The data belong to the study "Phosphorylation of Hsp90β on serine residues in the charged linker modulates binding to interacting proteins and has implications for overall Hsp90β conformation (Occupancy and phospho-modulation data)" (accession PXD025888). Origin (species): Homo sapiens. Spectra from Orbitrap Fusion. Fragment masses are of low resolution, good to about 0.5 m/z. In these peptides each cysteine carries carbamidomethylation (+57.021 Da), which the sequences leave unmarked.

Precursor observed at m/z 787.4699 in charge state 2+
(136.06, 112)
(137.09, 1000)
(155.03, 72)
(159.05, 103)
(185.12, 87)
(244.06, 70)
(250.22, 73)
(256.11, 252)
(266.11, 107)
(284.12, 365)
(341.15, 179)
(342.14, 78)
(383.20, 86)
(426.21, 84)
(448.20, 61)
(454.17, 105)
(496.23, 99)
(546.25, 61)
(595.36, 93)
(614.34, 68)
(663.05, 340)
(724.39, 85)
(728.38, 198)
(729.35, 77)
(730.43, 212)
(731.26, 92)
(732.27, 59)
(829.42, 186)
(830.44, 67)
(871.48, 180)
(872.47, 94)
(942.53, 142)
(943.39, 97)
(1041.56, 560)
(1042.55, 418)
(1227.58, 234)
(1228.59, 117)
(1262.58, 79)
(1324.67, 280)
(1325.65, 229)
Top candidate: LK(+8)PWGLFEVLVEK(+8) [99%]
Elemental formula: C65[13C]12H120N12[15N]4O18; Monoisotopic mass: 1572.9250 Da; Precursor mass error: +0.1 ppm; Intensity explained: 67%; Protein match: SRSF protein kinase 1 (SRPK1, Q96SB4); Position in protein: 603-615; Species: Homo sapiens
Peak identities:
155.03: y1
284.12: y2
383.20: y3
496.23: y4
595.36: y5
724.39: y6
871.48: y7
1041.56: y9
1227.58: y10
614.34: y10²⁺
1324.67: y11
663.05: y11²⁺
250.22: b2
137.09: y1-H2O
266.11: y2-H2O
159.05: imm(W)
872.47: y7 M+1
1042.55: y9 M+1
1228.59: y10 M+1
1325.65: y11 M+1